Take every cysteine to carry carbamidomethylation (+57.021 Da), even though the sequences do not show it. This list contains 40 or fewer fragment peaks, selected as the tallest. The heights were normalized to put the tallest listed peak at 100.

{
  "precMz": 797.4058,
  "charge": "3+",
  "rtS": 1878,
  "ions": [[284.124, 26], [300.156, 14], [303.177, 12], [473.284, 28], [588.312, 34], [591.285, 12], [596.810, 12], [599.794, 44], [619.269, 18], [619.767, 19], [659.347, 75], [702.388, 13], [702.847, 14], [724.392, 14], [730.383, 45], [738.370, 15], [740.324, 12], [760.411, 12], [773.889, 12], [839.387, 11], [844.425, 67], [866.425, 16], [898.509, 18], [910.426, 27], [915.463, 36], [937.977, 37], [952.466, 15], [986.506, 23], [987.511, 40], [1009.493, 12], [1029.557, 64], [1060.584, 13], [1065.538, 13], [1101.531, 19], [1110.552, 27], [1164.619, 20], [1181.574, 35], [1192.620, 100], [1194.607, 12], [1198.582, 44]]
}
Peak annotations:
303.177 y2
473.284 y4
588.312 y5
659.347 y6
730.383 y7
844.425 y8
915.463 y9
986.506 y10
1101.531 y11
1198.582 y12
599.794 y12^2+
1110.552 y20^2+
702.388 b6
898.509 b8
1029.557 b9
1192.620 b10
596.810 b10^2+
702.847 b12^2+
738.370 b13^2+
773.889 b14^2+
866.425 b16^2+
591.285 y12-17^2+
1164.619 a10
284.124 int. PDA
Rank 1: LGFDLRPVMYPDAANAADAVQR, probability 0.98
Modified residues: none
Precursor error: +4.5 ppm
Intensity explained: 72%
Source protein: Polyketide synthase type I (MXAN_3620, Q1D6B6)
Protein positions: 576-597
Organism: Myxococcus xanthus
Measured neutral mass: 2389.196 Da
Residues whose order the peaks leave open: L1-G2, F3-R6, P7-V8, A19-V20, Q21-R22

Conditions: Sample origin: Myxococcus xanthus DK 1622. Sample conditions: strain: DK1622 background; material: cells. Digestion: trypsin. The peptide ions were fragmented by HCD; the mass spectrometer was Orbitrap Exploris 480.